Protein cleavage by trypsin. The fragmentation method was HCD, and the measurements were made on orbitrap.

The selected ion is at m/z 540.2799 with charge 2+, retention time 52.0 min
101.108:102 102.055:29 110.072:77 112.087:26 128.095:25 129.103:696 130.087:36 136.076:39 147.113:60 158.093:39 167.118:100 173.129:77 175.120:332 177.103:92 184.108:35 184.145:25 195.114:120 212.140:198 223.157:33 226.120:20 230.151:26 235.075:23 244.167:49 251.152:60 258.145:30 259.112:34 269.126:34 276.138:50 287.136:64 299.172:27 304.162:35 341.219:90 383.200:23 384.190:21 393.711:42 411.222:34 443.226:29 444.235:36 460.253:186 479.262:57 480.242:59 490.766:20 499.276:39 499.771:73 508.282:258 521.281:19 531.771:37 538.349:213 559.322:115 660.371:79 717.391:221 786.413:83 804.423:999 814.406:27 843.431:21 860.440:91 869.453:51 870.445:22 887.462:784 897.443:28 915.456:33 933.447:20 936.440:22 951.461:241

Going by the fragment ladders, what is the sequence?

The neutral mass of the precursor (m/z 540.2799, 2+) is 1078.545 Da.

y series from the C-terminal end, starting value H2O + H+ (19.018):
y1 175.120: +156.102 = R
y2 304.162: +129.042 = E
y(n) 460.253: +156.091 = possibly R, or G + V
y(n) 559.322: +99.069 = V
y(n) 660.371: +101.049 = T
y(n) 717.391: +57.020 = G
y(n) 804.423: +87.032 = S
y(n) 951.461: +147.038 = M(+15.99)
Going from the last y ion to the whole peptide (MH+): 128.09 = K

So far the sequence reads KM[+15.9949]SGTV{156.091}ER, with masses in place of the unread parts.

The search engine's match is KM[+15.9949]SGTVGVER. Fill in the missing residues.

156.091: GV, 156.090 by calculation
The peptide's calculated mass is 1078.544 Da.

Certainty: 99%
Peak assignments:
m/z 101.108: a1
m/z 102.055: imm(E)
m/z 112.087: imm(R-NH3)
m/z 158.093: y1-NH3
m/z 175.120: y1
m/z 212.140: b2-CH4SO
m/z 235.075: internal M[+15.9949]S
m/z 258.145: internal GTV
m/z 259.112: b2-NH3
m/z 276.138: b2
m/z 287.136: y2-NH3
m/z 299.172: b3-CH4SO
m/z 304.162: y2
m/z 393.711: y8-H2O^2+
m/z 443.226: y4-NH3
m/z 460.253: y4
m/z 508.282: p-CH4SO^2+
m/z 531.771: p-NH3^2+
m/z 559.322: y5
m/z 660.371: y6
m/z 717.391: y7
m/z 786.413: y8-H2O
m/z 804.423: y8
m/z 887.462: y9-CH4SO
m/z 933.447: y9-H2O
m/z 951.461: y9